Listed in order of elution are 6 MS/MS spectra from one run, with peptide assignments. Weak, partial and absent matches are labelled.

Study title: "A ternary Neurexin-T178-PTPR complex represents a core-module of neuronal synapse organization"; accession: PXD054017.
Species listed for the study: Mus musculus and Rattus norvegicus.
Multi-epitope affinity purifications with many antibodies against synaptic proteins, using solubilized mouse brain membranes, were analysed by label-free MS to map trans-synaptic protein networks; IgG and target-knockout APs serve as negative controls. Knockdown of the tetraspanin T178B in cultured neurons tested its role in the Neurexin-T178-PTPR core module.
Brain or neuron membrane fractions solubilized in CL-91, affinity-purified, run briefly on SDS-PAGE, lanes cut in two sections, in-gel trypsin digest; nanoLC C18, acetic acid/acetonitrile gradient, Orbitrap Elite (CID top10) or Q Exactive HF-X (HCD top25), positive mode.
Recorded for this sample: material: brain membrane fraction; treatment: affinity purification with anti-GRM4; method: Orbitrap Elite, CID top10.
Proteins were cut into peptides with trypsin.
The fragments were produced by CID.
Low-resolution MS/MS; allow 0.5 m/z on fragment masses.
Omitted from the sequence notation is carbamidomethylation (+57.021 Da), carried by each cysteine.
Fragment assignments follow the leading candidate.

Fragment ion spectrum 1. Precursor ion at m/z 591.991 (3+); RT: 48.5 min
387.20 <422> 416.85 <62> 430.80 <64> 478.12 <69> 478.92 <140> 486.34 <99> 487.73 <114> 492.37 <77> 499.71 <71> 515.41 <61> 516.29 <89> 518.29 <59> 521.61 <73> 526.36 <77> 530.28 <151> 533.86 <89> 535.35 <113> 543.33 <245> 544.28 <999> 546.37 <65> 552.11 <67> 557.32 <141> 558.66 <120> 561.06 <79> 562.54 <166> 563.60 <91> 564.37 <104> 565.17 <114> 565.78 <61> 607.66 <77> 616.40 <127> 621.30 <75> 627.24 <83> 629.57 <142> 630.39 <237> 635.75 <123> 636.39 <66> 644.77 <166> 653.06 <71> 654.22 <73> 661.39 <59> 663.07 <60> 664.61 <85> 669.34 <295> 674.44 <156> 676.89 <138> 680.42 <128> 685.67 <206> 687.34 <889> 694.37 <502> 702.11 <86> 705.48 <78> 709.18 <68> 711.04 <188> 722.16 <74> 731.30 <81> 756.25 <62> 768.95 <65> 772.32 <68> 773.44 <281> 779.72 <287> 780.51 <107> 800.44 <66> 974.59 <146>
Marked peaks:
- 387.20: y3
- 430.80: b7++
- 478.92: b8-H2O++
- 486.34: y4
- 487.73: b8++
- 535.35: b9-H2O++
- 543.33: y5
- 544.28: b9++
- 546.37: b4
- 616.40: b11++
- 630.39: y6
- 669.34: y7-H2O
- 674.44: b5
- 687.34: y7
- 694.37: b13++
- 773.44: b6
- 974.59: b8
Peptide: RLIYQVSNLGSGVPDR
How sure: 99%
Modifications: none
Calculated monoisotopic mass: 1772.9533 Da
Explained intensity: 52%
Backbone bonds with an ion: 10 of 15
Observed mass: 1772.951 Da
Residues the ladder does not order: R1-Y4, P14-R16

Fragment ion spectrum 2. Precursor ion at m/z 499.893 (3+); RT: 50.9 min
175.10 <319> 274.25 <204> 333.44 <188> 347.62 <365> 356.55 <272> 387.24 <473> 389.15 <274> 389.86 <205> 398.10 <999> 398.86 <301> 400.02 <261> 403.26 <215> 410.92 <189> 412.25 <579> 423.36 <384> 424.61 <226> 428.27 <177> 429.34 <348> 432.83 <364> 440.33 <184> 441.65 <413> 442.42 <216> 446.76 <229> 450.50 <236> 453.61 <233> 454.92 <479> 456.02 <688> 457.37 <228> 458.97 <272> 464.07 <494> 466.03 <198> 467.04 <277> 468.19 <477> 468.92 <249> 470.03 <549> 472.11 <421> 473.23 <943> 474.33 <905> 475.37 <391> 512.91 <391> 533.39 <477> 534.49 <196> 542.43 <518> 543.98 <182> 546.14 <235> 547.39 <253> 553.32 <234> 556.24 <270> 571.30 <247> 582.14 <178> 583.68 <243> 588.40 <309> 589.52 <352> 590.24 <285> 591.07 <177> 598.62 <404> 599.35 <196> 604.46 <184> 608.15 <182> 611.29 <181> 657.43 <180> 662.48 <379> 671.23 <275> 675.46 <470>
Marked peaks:
- 175.10: y1
- 547.39: y5
- 590.24: b10++
- 662.48: b12++ or y6
Peptide: VCQYEVGDDLSGR
How sure: 85%
Not ruled out: another sequence or form 15%
Modifications: only the fixed ones
Calculated monoisotopic mass: 1496.6566 Da
Explained intensity: 6%
Backbone bonds with an ion: 3 of 12
Observed mass: 1496.657 Da
Residues the ladder does not order: V1-D8, D9-L10, S11-G12

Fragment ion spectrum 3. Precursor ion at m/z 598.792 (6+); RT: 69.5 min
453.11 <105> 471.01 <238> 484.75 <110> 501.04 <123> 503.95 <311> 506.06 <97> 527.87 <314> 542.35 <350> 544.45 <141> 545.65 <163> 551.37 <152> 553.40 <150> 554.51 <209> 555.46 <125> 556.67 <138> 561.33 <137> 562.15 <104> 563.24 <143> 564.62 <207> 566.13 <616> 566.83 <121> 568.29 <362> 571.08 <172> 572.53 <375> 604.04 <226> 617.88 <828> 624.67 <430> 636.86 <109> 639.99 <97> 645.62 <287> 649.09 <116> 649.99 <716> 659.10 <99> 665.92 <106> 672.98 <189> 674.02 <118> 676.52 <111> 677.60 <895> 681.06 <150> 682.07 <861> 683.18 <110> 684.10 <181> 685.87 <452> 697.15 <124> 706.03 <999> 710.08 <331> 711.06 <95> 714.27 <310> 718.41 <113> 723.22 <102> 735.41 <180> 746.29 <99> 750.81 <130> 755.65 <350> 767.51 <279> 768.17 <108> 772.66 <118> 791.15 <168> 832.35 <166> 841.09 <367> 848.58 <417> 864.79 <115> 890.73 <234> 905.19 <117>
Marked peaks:
- 685.87: y18+++
- 735.41: b7
- 767.51: b14++
- 841.09: b15++
- 848.58: y15++
- 890.73: b16++
- 905.19: y16++
Peptide: IGQDSAYEQEGKVQFVIDAVYAM[Oxidation]GHALHAMHR
How sure: 50%
Not ruled out: IGQDSAYEQEGKVQFVIDAVYAMGHALHAM[Oxidation]HR 40%
Same sequence; the site is what is uncertain.
Observed mass: 3586.708 Da

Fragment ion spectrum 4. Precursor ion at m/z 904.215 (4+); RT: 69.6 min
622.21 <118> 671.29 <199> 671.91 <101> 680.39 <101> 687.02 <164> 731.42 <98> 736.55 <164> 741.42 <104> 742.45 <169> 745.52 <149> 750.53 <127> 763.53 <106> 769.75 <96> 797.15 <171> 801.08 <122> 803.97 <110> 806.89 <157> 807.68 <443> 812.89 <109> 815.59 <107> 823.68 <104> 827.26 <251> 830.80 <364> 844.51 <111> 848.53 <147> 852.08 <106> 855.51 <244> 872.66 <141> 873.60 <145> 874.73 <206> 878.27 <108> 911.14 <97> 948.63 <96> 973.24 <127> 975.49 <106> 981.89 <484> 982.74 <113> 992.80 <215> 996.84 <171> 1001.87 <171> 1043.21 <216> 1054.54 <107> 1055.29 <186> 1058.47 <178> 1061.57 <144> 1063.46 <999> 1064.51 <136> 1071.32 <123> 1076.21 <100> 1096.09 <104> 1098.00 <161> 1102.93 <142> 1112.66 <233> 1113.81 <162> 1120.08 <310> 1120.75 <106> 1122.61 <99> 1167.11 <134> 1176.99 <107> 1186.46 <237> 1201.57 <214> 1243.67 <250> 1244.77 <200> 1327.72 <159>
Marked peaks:
- 745.52: b14++
- 827.26: b15++
- 874.73: y7
- 981.89: y16++
- 1001.87: b17++
- 1063.46: y17++
- 1112.66: b11
- 1113.81: b11 isotope
- 1120.08: y18++
- 1186.46: b20++
- 1201.57: y19++
Peptide: SSQSLVHSDGNTYLYWYLQKPGQSPQLLIYK
How sure: 90%
Modifications: none
Calculated monoisotopic mass: 3612.8253 Da
Explained intensity: 30%
Backbone bonds with an ion: 8 of 30
Observed mass: 3612.831 Da
Residues the ladder does not order: S1-N11, W16-Y17, L18-K20, P21-S24, P25-K31

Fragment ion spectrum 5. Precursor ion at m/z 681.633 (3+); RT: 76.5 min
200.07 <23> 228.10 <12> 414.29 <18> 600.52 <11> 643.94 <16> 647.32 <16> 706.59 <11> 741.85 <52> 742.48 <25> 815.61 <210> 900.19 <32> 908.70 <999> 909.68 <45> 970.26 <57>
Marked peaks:
- 200.07: a2
- 228.10: b2
- 414.29: b3
- 741.85: y11++
- 815.61: y12++
- 908.70: y13++
Peptide: NIWFAEFWEDNFHCK
How sure: 90%
Modifications: only the fixed ones
Calculated monoisotopic mass: 2041.8781 Da
Explained intensity: 86%
Backbone bonds with an ion: 3 of 14
Observed mass: 2041.877 Da
Residues the ladder does not order: N1-I2, A5-K15

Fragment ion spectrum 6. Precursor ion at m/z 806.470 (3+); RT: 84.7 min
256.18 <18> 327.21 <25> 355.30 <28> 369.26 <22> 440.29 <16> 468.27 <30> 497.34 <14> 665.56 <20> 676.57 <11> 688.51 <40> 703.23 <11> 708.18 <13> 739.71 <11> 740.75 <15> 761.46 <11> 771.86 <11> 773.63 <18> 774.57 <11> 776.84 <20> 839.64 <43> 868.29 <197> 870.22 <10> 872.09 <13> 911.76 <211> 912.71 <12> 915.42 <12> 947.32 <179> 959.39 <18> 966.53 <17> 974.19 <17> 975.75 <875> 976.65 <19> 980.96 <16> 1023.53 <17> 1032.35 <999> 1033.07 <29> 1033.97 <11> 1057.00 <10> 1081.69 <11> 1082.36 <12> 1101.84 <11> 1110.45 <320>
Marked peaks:
- 327.21: a4
- 355.30: b4
- 468.27: b5
- 688.51: y20+++
- 839.64: y15++
- 868.29: y16++
- 911.76: y17++
- 947.32: y18++
- 975.75: y19++
- 1032.35: y20++
- 1110.45: y22++
Peptide: VVGVIGASGSSVSIMVANILRLFK
How sure: 90%
Modifications: none
Calculated monoisotopic mass: 2416.3876 Da
Explained intensity: 87%
Backbone bonds with an ion: 7 of 23
Observed mass: 2416.388 Da
Residues the ladder does not order: G3-V4, S10-K24